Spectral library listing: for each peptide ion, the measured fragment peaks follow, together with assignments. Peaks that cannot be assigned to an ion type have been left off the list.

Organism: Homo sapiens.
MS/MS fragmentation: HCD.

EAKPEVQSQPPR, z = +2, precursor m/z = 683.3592
173.092,2 a_2
175.120,2 y_1
200.140,5 internal AK
227.102,5 internal PE
311.171,4 b_3-H2O
326.172,3 internal PEV
352.199,4 y_3-NH3
369.225,13 y_3
510.270,2 y_9-H2O 2+
519.273,13 y_9 2+
574.313,2 y_10-H2O 2+
583.321,16 y_10 2+
584.316,9 y_5
636.337,2 b_6-H2O
669.322,2 internal PEVQSQ
674.355,28 prec-H2O 2+
712.373,10 y_6
811.441,10 y_7
940.484,7 y_8
1019.520,1 y_9-H2O
1020.520,1 y_9-NH3
1037.538,100 y_9
How sure: near certain, 99%

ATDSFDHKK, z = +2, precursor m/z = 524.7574
110.071,22 imm(H)
120.081,9 imm(F)
129.103,26 y_1-H2O
130.087,13 y_1-NH3
145.097,54 a_2
147.113,16 y_1
155.082,27 b_2-H2O
173.092,36 b_2
175.072,5 internal DS-CO
189.087,7 internal TD-CO
199.072,6 internal TD-H2O
203.066,7 internal DS
217.082,15 internal TD
253.094,12 internal DH
257.197,6 y_2-H2O
266.161,33 internal HK
270.109,21 b_3-H2O
275.208,20 y_2
357.141,5 b_4-H2O
372.196,16 y_6-H2O 2+
375.152,6 b_4
381.199,21 y_6 2+
394.258,5 y_3-H2O
400.161,6 internal FDH
412.267,51 y_3
429.709,18 y_7-H2O 2+
438.715,18 y_7 2+
480.233,28 y_8-H2O 2+
487.195,10 internal SFDH
489.239,28 y_8 2+
509.285,6 y_4-H2O
515.752,29 prec-H2O 2+
527.295,23 y_4
656.352,7 y_5-H2O
674.363,24 y_5
743.386,16 y_6-H2O
761.395,64 y_6
774.305,5 b_7
858.412,29 y_7-H2O
876.422,100 y_7
902.400,9 b_8
977.468,12 y_8
How sure: near certain, 99%

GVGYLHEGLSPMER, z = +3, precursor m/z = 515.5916
110.072,3 imm(H)
129.103,39 a_2
136.076,5 imm(Y)
157.098,12 b_2
175.120,4 y_1
187.072,2 internal EG
193.099,4 internal GY-CO
214.119,3 b_3
221.092,3 internal GY
249.160,5 internal YL-CO
266.632,5 y_4 2+
277.155,4 internal YL
310.147,2 y_5 2+
435.204,2 y_3
509.587,4 prec-H2O 3+
528.253,15 y_9 2+
532.257,11 y_4
584.794,10 y_10 2+
619.289,8 y_5
666.331,5 y_11 2+
685.830,5 b_13 2+
694.837,100 y_12 2+
732.372,2 y_6
789.391,10 y_7
918.436,12 y_8
926.481,2 b_9
1055.502,4 y_9
How sure: near certain, 99%

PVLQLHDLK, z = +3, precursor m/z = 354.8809
110.071,28 imm(H)
129.102,44 y_1-H2O
130.086,25 y_1-NH3
147.113,41 y_1
169.133,100 a_2
185.164,33 internal VL-CO
197.128,41 b_2
213.159,8 internal VL
242.149,25 internal LQ
242.186,7 y_2-H2O
251.150,11 internal LH
253.093,46 internal HD
256.644,7 y_4 2+
260.196,59 y_2
310.213,13 b_3
341.218,11 internal VLQ
344.709,10 b_6 2+
366.177,42 internal LHD
368.211,5 y_6-H2O 2+
368.705,13 y_6-NH3 2+
375.223,24 y_3
379.207,6 internal QLH
402.223,37 b_7 2+
433.758,17 y_7 2+
438.270,15 b_4
479.260,9 internal LHDL
483.292,8 y_8 2+
492.292,7 internal LQLH
494.237,8 internal QLHD
512.281,36 y_4
551.354,5 b_5
625.366,50 y_5
735.413,12 y_6-H2O
736.399,28 y_6-NH3
753.423,30 y_6
866.511,13 y_7
How sure: near certain, 99%